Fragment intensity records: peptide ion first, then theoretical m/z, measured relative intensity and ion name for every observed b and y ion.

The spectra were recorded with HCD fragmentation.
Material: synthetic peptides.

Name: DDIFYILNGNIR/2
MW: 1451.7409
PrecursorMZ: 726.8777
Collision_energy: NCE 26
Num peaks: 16
175.119 20 y1
231.061 11 b2
344.145 70 b3
459.267 22 y4
491.214 34 b4
555.309 4 y9 2+
573.310 53 y5
654.277 34 b5
669.364 4 y11 2+
686.394 100 y6
767.361 16 b6
799.478 100 y7
880.445 3 b7
962.542 96 y8
1109.610 52 y9
1222.694 14 y10

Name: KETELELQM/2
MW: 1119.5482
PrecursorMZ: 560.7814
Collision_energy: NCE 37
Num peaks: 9
150.058 85 y1
258.145 37 b2
278.117 11 y2
359.193 8 b3
488.235 23 b4
601.319 37 b5
730.362 100 b6
843.446 24 b7
971.504 6 b8

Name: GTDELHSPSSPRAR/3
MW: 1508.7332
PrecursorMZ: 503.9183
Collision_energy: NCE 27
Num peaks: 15
159.076 5 b2
175.119 2 y1
274.103 4 b3
385.717 18 y7 2+
403.146 11 b4
429.233 53 y8 2+
497.762 100 y9 2+
516.230 5 b5
554.305 35 y10 2+
618.826 16 y11 2+
653.289 9 b6
668.318 3 b13 2+
676.339 39 y12 2+
740.321 5 b7
770.427 5 y7

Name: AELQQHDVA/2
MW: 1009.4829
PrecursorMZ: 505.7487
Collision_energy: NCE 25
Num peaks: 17
189.123 5 y2
201.087 100 b2
314.171 19 b3
349.167 2 y6 2+
405.709 47 y7 2+
411.691 43 b7 2+
441.209 15 y4
442.230 6 b4
461.225 34 b8 2+
470.230 5 y8 2+
569.268 23 y5
697.326 38 y6
707.347 4 b6
810.410 96 y7
822.374 34 b7
921.442 12 b8
939.453 6 y8

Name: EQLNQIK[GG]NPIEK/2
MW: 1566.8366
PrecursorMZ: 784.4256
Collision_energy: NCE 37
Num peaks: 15
147.113 18 y1
258.108 58 b2
276.155 35 y2
371.193 10 b3
389.239 10 y3
485.235 5 b4
486.292 100 y4
600.335 48 y5
613.294 6 b5
726.378 3 b6
842.473 40 y6
955.557 22 y7
1083.616 9 y8
1197.659 15 y9
1310.743 9 y10

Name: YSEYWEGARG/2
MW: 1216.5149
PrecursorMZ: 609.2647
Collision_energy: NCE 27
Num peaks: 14
232.140 5 y2
251.103 25 b2
303.178 3 y3
338.164 3 y6 2+
360.199 42 y4
380.145 26 b3
419.696 3 y7 2+
489.242 57 y5
543.209 7 b4
675.321 100 y6
729.288 3 b5
838.384 77 y7
967.427 69 y8
1054.459 55 y9

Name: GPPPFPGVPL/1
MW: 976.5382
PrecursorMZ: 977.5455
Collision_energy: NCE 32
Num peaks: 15
155.081 66 b2
229.155 98 y2
252.134 41 b3
328.223 4 y3
349.187 25 b4
482.297 52 y5
496.255 72 b5
593.308 13 b6
629.366 4 y6
650.330 36 b7
726.419 5 y7
749.398 100 b8
823.471 88 y8
846.451 1 b9
920.524 11 y9

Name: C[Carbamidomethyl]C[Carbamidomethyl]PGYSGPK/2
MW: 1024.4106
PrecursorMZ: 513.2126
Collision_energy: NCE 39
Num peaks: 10
147.113 12 y1
244.166 18 y2
301.187 24 y3
321.069 10 b2
353.182 9 y7 2+
388.219 30 y4
551.282 11 y5
608.304 24 y6
705.357 100 y7
865.387 4 y8

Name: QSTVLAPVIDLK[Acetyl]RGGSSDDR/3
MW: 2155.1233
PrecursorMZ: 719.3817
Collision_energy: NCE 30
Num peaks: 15
175.119 7 y1
216.098 6 b2
290.146 16 y2
317.146 3 b3
416.214 2 b4
566.789 11 y10 2+
624.302 2 y11 2+
680.844 4 y12 2+
730.379 3 y13 2+
778.905 100 y14 2+
814.424 65 y15 2+
870.966 63 y16 2+
920.500 19 y17 2+
971.024 27 y18 2+
1014.540 9 y19 2+

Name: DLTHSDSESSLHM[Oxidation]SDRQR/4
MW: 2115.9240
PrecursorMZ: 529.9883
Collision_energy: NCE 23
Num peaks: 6
411.532 75 y10 3+
473.220 100 y7 2+
573.278 50 y9 2+
596.596 75 y15 3+
616.794 100 y10 2+
630.278 100 y16 3+

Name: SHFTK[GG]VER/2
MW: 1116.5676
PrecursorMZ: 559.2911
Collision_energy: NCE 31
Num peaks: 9
175.119 8 y1
225.098 78 b2
372.167 13 b3
403.230 5 y3
515.775 23 y7 2+
645.368 6 y4
746.416 41 y5
893.484 100 y6
943.463 4 b7

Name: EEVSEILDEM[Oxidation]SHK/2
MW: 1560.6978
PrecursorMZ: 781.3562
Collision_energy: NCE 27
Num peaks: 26
147.113 8 y1
259.092 71 b2
284.172 4 y2
358.161 23 b3
371.204 10 y3
438.200 2 y7 2+
445.193 7 b4
494.742 6 y8 2+
518.239 9 y4
559.263 5 y9 2+
574.235 21 b5
602.779 36 y10 2+
647.282 20 y5
652.314 41 y11 2+
687.320 19 b6
716.835 5 y12 2+
762.309 62 y6
800.404 5 b7
875.393 100 y7
915.431 3 b8
988.477 58 y8
1044.473 2 b9
1117.519 29 y9
1204.551 66 y10
1303.620 14 y11
1415.599 3 b12

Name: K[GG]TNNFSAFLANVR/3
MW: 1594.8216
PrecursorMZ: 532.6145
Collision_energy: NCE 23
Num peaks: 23
175.119 4 y1
274.187 2 y2
286.643 2 b4 2+
286.679 11 y5 2+
344.193 4 b2
360.177 6 b5 2+
360.214 24 y6 2+
388.230 19 y3
395.732 6 y7 2+
403.693 14 b6 2+
439.212 10 b7 2+
459.267 100 y4
512.746 18 b8 2+
569.288 13 b9 2+
572.279 15 b4
572.352 60 y5
604.807 2 b10 2+
711.362 1 b12 2+
719.420 46 y6
790.457 28 y7
806.379 10 b6
877.416 39 b7
1024.485 18 b8